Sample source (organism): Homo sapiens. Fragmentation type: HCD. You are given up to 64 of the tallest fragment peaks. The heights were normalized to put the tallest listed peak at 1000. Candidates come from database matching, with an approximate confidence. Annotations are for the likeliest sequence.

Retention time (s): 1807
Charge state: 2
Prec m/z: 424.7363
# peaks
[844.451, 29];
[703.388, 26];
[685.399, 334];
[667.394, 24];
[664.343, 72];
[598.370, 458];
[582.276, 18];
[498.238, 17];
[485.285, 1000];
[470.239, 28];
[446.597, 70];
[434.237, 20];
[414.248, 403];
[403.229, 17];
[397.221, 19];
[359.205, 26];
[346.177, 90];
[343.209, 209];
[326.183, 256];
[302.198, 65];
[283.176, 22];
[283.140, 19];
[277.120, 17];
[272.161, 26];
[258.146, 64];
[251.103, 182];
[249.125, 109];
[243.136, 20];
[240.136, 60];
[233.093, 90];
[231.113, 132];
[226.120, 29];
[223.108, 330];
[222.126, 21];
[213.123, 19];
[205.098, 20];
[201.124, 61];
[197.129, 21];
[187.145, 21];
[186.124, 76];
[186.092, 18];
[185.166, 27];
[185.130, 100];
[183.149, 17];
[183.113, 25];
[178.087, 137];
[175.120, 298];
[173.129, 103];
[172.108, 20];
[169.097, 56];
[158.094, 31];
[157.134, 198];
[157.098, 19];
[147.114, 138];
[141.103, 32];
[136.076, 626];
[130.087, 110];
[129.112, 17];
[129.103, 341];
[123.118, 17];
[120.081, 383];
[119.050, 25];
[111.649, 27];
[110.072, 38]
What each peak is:
imm. Y	136.076
int(AP-CO)	141.103
int(IA-CO)	157.134
y1-NH3	158.094
int(AP)	169.097
int(SI-CO)	173.129
y1	175.120
int(SI-H2O)	183.113
int(IA)	185.130
int(SI)	201.124
a2	223.108
b2-H2O	233.093
int(AAP)	240.136
b2	251.103
int(SIA)	272.161
y3-NH3	326.183
y3	343.209
b3-H2O	346.177
y4-NH3	397.221
y4	414.248
y5	485.285
y6	598.370
y7-H2O	667.394
y7	685.399
Proposed peptide: YSIAAPAR - 99%
Monoisotopic mass: 847.4552 Da | Error: +3.3 ppm | Backbone bonds with an ion: 6 of 7 | Precursor neutral mass: 847.458 Da | Stretches of unproven order: P6-A7